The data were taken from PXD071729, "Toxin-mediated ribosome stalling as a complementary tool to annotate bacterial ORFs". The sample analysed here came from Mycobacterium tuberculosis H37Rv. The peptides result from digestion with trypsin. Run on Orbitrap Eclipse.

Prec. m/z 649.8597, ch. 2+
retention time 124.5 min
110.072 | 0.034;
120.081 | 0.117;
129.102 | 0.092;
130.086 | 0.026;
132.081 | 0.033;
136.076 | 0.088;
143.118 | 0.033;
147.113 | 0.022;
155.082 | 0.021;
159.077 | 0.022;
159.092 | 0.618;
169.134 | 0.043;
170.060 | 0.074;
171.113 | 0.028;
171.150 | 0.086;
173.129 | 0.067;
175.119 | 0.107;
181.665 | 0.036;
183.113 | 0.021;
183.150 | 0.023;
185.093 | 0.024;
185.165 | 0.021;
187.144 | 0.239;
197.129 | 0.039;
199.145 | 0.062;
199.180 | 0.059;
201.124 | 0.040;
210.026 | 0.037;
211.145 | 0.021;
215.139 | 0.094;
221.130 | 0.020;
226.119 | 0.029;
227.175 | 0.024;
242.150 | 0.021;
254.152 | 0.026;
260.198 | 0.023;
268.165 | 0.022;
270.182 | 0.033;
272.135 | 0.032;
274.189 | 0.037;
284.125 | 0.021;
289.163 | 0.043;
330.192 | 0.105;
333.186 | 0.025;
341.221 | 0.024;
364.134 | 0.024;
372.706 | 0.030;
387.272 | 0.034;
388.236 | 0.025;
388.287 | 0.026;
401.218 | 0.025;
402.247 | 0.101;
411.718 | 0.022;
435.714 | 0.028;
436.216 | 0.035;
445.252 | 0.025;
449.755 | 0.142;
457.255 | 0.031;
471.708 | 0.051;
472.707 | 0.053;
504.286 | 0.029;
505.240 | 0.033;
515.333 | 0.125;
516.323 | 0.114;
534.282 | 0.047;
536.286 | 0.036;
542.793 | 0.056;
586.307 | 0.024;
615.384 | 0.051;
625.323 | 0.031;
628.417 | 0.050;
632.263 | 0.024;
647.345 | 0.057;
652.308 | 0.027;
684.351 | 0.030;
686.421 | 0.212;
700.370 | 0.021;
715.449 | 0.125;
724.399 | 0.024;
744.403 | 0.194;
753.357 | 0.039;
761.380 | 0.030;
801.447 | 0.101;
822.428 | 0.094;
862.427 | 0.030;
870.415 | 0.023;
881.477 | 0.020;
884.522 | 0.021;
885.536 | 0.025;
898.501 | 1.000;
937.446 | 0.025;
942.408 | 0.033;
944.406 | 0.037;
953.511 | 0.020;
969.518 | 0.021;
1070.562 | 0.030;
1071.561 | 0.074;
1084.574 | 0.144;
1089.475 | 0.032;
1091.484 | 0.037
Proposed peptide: TLWPDAVELVR
Estimated confidence: secure, 99%
PTMs: none
Formula: C60H95N15O17
Calculated monoisotopic mass: 1297.7030 Da
Intensity explained: 47%
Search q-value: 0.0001
Source protein: Thiazole synthase (thiG, P9WG73)
Marked peaks: y1 175.12, y2 274.19, y3 387.27, y5 615.38, y6 686.42, y7 801.45, y8 898.50, y8 2+ 449.76, y9 1084.57, y9 2+ 542.79, b2 215.14, b3 401.22, y8-NH3 881.48, y9-NH3 2+ 534.28, b2-H2O 197.13, a2 187.14, AV-CO internal 143.12, AV internal 171.11, PDA internal 284.13, PDAVEL internal 625.32, immonium W 159.09